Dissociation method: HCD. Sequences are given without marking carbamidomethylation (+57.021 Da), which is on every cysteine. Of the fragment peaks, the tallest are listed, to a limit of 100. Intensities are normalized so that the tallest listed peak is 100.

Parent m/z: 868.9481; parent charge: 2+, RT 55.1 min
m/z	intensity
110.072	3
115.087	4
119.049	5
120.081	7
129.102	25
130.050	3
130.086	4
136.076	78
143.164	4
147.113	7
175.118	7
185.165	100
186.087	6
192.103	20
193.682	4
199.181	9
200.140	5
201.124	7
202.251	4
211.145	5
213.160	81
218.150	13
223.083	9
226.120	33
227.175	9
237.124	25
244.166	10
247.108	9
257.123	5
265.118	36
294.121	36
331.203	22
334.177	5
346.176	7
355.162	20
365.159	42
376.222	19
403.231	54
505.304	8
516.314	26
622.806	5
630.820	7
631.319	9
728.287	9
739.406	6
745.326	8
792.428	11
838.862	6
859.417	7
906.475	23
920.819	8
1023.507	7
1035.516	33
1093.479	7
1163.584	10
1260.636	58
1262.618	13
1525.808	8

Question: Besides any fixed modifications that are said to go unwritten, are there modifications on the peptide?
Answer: No, nothing to report.

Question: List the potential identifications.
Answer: VIYTPQENFEIGQAK
Estimated probability: 0.99

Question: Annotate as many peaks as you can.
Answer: 120.081 is F immonium, 129.102 is y1-H2O, 130.086 is y1-NH3, 136.076 is Y immonium, 147.113 is y1, 185.165 is a2, 186.087 is int. GQ, 200.140 is y2-H2O, 201.124 is y2-NH3, 213.160 is b2, 218.150 is y2, 226.120 is int. PQ, 237.124 is int. YT-CO, 247.108 is int. YT-H2O, 257.123 is int. GQA, 265.118 is int. YT, 355.162 is int. PQE, 376.222 is b3, 403.231 is y4, 516.314 is y5, 630.820 is y11++, 631.319 is y11++ isotope, 792.428 is y7, 906.475 is y8, 1035.516 is y9, 1163.584 is y10, 1260.636 is y11

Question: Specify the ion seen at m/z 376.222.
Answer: The signal at m/z 376.222 is annotated b3: the first 3 residues (VIY), charge 1+.